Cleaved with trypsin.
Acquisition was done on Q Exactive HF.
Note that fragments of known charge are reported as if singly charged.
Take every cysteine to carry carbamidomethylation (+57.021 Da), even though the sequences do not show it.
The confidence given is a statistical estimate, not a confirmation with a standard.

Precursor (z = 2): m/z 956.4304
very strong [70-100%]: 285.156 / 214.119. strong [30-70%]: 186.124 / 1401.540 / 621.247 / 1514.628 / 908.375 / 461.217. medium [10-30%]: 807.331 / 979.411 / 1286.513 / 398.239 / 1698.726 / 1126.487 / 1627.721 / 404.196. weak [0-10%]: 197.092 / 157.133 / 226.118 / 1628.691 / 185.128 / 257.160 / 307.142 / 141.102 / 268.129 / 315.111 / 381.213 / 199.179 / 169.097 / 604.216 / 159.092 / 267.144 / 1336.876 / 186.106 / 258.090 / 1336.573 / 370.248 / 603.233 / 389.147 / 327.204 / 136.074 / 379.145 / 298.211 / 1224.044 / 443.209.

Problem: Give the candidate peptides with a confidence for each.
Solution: NVAILDCFATWCGPCK, 99%

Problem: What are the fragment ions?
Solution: 157.13 [int AI-CO], 159.09 [imm(W)], 185.13 [int AI], 186.12 [a2], 197.09 [b2-NH3], 214.12 [b2], 257.16 [a3], 258.09 [int PC], 267.14 [b3-H2O], 268.13 [b3-NH3], 285.16 [b3], 298.21 [int AIL], 307.14 [y2], 315.11 [int CGP], 370.25 [a4], 379.15 [int CFA], 381.21 [b4-NH3], 389.15 [int LDC], 398.24 [b4], 404.20 [y3], 443.21 [y4-H2O], 461.22 [y4], 604.22 [y5-NH3], 621.25 [y5], 807.33 [y6], 908.38 [y7], 979.41 [y8], 1126.49 [y9], 1286.51 [y10], 1401.54 [y11], 1514.63 [y12], 1627.72 [y13], 1698.73 [y14]

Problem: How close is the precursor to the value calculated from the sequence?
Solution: The theoretical value, m/z 956.4311, yields a relative error of -0.8 ppm.

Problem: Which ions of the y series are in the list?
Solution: y2, y3, y4, y5, y6, y7, y8, y9, y10, y11, y12, y13 and y14.